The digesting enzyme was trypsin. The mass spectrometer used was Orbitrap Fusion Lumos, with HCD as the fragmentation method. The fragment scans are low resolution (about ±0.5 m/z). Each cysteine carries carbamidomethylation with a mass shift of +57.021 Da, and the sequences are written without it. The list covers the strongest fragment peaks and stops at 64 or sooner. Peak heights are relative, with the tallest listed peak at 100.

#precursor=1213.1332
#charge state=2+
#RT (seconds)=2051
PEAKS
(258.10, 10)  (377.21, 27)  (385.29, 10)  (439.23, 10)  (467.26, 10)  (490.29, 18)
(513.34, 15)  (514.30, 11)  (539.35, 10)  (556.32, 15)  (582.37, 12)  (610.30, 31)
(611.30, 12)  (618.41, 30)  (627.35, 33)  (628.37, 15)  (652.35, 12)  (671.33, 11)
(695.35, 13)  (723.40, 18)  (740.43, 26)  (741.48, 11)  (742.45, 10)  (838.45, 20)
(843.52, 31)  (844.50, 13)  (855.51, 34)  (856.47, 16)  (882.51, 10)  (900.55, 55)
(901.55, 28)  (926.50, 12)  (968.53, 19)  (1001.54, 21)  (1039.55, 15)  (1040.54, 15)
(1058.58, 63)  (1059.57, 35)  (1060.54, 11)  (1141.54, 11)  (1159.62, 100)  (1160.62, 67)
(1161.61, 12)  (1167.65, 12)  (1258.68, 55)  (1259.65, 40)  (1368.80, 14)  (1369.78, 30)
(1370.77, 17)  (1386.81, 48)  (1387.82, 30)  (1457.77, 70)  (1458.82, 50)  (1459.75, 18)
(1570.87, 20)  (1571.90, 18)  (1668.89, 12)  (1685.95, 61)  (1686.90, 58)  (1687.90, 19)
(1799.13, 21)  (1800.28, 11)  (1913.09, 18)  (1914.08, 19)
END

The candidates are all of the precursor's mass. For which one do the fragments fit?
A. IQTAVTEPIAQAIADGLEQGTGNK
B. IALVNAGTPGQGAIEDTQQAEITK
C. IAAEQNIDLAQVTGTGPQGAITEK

Pick C, IAAEQNIDLAQVTGTGPQGAITEK. The b and y ions that match come to 2 for A, 5 for B and 23 for C.

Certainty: 99%
Peaks accounted for: 377.21: y3, 490.29: y4, 618.41: y6, 843.52: y8, 900.55: y9, 1001.54: y10, 1058.58: y11, 1159.62: y12, 1258.68: y13, 1386.81: y14, 1457.77: y15, 1570.87: y16, 1685.95: y17, 1799.13: y18, 1913.09: y19, 385.29: b4, 513.34: b5, 627.35: b6, 740.43: b7, 855.51: b8, 968.53: b9, 1039.55: b10, 1167.65: b11, 258.10: y2-H2O, 882.51: y9-H2O, 1040.54: y11-H2O, 1141.54: y12-H2O, 1368.80: y14-H2O, 1369.78: y14-NH3, 1668.89: y17-NH3, 610.30: b6-NH3, 723.40: b7-NH3, 838.45: b8-NH3, 611.30: b6-NH3 isotope, 628.37: b6 isotope, 741.48: b7 isotope, 844.50: y8 isotope, 856.47: b8 isotope, 901.55: y9 isotope, 1059.57: y11 isotope, 1160.62: y12 isotope, 1259.65: y13 isotope, 1370.77: y14-NH3 isotope, 1387.82: y14 isotope, 1458.82: y15 isotope, 1571.90: y16 isotope, 1686.90: y17 isotope, 1800.28: y18 isotope, 1914.08: y19 isotope